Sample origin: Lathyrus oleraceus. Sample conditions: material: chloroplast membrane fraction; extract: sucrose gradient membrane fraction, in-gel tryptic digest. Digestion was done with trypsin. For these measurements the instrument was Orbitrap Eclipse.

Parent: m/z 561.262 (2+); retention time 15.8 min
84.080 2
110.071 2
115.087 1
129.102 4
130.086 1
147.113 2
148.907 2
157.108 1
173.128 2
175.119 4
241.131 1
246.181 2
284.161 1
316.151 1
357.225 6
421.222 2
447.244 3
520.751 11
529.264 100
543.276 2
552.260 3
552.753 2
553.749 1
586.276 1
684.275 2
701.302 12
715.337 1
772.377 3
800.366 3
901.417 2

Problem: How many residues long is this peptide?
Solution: Length: 8 residues.

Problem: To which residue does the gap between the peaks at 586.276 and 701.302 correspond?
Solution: The gap is 115.026, which matches aspartate (D), residue mass 115.027.

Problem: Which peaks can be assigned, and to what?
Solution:
| m/z | ion |
|---|---|
| 529.264 | precursor-CH4SO^2 |
| 701.302 | b_5 |
| 357.225 | y_3-CH4SO |
| 175.119 | y_1 |
| 772.377 | a_6 |
| 552.260 | precursor-H2O^2 |
| 800.366 | b_6 |
| 421.222 | y_3 |
| 901.417 | y_7-CH4SO |
| 552.753 | precursor-NH3^2 |
| 684.275 | b_5-NH3 |
| 586.276 | b_4 |
| 157.108 | y_1-H2O |
| 715.337 | y_6-CH4SO |

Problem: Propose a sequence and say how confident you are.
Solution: RWNEDVM(+15.99)R
Reliability: 99%
Other contenders: none found

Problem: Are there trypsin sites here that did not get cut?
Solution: 1 (after R1).

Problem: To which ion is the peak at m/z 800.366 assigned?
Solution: m/z 800.366 is labelled b_6, which refers to the first 6 residues (RWNEDV), charge 1+.